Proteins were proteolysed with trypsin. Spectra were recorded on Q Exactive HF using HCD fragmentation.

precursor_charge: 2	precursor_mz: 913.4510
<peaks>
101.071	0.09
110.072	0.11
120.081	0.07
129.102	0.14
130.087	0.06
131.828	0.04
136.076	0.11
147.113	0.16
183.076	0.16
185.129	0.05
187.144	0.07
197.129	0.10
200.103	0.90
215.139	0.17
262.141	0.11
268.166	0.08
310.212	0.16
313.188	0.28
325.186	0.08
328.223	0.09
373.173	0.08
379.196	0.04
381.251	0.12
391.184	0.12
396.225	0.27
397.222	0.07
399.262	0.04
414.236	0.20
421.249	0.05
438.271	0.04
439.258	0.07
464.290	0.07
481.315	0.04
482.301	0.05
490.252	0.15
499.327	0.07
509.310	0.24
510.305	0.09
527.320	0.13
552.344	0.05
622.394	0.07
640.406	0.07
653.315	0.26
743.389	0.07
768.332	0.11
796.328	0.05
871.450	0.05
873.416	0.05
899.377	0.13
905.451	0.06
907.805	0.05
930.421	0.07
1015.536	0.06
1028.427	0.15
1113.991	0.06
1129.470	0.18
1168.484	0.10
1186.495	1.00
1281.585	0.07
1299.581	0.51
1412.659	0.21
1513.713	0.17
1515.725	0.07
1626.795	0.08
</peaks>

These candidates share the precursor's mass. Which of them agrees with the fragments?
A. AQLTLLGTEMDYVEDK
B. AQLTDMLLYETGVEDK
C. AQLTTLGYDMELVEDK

Candidate A.

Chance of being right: 99%
Peaks accounted for:
* 101.071 = imm Q
* 129.102 = y1-H2O
* 130.087 = y1-NH3
* 136.076 = imm Y
* 147.113 = y1
* 183.076 = b2-NH3
* 187.144 = int(LT-CO)
* 197.129 = int(LT-H2O)
* 200.103 = b2
* 215.139 = int(LT)
* 262.141 = y2
* 310.212 = int(LTL-H2O)
* 313.188 = b3
* 328.223 = int(LTL)
* 373.173 = y3-H2O
* 391.184 = y3
* 396.225 = b4-H2O
* 414.236 = b4
* 490.252 = y4
* 499.327 = a5
* 509.310 = b5-H2O
* 527.320 = b5
* 622.394 = b6-H2O
* 640.406 = b6
* 653.315 = y5
* 899.377 = y7
* 1028.427 = y8
* 1129.470 = y9
* 1168.484 = y10-H2O
* 1186.495 = y10
* 1299.581 = y11
* 1412.659 = y12
* 1513.713 = y13
* 1626.795 = y14